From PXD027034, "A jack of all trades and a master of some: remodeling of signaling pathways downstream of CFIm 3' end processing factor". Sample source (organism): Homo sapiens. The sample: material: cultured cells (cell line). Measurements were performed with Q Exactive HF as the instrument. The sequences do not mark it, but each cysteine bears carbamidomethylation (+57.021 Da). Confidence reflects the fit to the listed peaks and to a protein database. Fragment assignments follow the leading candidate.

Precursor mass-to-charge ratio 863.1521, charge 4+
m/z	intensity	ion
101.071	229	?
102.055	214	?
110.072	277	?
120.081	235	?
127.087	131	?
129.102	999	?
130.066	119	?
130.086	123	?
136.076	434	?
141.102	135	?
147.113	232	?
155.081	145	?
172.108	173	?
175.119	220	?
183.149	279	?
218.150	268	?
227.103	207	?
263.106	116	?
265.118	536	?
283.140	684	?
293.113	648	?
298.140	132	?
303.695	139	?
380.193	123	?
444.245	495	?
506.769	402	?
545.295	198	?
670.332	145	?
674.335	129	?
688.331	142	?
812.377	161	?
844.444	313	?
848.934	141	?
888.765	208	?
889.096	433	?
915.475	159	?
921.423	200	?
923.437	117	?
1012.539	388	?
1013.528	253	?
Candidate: not identified
Measured neutral mass: 3448.579 Da